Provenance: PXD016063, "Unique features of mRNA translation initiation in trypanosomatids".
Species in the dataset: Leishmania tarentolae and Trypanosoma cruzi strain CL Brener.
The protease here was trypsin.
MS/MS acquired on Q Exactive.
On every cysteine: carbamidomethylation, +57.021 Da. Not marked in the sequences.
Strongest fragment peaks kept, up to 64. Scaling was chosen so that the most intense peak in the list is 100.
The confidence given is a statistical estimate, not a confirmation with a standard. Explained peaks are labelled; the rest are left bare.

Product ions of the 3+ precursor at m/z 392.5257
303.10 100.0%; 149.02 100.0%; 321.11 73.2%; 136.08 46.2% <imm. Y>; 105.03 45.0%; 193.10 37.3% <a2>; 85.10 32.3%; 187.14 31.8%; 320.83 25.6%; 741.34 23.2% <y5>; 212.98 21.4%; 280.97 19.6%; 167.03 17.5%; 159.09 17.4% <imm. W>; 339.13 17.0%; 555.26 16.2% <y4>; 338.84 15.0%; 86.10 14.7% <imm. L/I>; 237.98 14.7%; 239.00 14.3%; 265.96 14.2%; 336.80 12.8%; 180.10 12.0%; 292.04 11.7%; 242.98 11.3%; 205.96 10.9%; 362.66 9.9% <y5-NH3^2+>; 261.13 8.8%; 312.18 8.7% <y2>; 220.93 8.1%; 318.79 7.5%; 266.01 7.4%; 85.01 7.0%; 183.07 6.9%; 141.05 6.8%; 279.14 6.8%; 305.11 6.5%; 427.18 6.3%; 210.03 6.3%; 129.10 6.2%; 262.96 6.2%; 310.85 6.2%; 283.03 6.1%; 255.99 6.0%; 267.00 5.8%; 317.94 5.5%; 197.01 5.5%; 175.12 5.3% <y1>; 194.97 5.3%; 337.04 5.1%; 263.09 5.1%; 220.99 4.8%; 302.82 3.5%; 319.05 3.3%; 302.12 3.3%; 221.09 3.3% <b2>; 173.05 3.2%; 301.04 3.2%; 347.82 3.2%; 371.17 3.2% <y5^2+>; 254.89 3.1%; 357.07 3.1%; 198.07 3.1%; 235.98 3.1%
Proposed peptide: GYTLWNEHR (0.90)
Mods: none
Elemental formula: C53H74N16O15
Calculated monoisotopic mass: 1174.5520 Da
Cleavages seen: 5 of 8
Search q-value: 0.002
Residues the ladder does not order: G1-Y2, T3-L4, N6-E7